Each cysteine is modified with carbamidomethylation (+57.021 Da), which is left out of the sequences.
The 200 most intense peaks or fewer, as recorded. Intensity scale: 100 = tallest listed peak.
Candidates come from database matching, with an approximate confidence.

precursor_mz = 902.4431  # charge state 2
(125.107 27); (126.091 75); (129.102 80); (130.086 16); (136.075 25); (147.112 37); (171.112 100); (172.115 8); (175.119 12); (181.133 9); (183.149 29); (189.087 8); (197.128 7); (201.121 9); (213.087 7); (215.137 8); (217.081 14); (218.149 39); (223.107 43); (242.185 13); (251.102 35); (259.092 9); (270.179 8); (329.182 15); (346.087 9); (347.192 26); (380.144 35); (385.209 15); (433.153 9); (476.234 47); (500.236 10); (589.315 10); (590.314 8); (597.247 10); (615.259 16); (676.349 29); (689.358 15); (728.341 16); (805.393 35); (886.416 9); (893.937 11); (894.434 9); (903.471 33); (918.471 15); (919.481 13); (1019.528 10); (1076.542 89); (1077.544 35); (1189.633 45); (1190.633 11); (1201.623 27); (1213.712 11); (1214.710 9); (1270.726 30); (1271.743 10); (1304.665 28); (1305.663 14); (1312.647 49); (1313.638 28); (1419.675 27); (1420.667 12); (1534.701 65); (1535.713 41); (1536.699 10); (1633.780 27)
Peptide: [+42.0106]-KVDDDLGTIESLEEAK 90%
Mods: acetylation on the N-terminus
Elemental formula: C76H126N18O32
Error: -3.8 ppm
Backbone bonds with an ion: 15 of 15
From protein: Myosin-10 (Myh10, Q61879)
Neutral mass: 1802.872 Da
Stretches of unproven order: none
Peak annotations: b1 (171.112); y10 (1076.542); y1-H2O (129.102); y14 (1534.701); y4 (476.234); y11 (1189.633); y14 M+1 (1535.713); y2 (218.149); y1 (147.112); y7 (805.393); y10 M+1 (1077.544); y6 (676.349); y12 (1304.665); y15 (1633.780); y13 (1419.675); y3 (347.192); b5 (615.259); b6 (728.341); y1-NH3 (130.086); y8 (918.471); y3-H2O (329.182); b3 (385.209); ES internal (217.081); y12 M+1 (1305.663); a2 (242.185); y8 M+1 (919.481); y13 M+1 (1420.667); precursor-NH3^2 (893.937); y11 M+1 (1190.633); b4 (500.236); y9 (1019.528); b5-H2O (597.247); y5 (589.315); b8 (886.416); precursor-NH3^2 M+1 (894.434); y2-NH3 (201.121); DDD internal (346.087); EE internal (259.092); b2 (270.179); TI internal (215.137); b1 M+1 (172.115); ES-CO internal (189.087); TI-H2O internal (197.128)

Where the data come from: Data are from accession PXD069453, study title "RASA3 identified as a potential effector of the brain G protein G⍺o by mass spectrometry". The sample originates from Mus musculus. The sample: material: whole brain lysate immunoprecipitate; treatment: anti-Gαo IP, GTPγS; dose: 100 µM nucleotide; extract: gel plug in-gel tryptic digest. The proteins had been digested by trypsin. Instrument | Q Exactive Plus.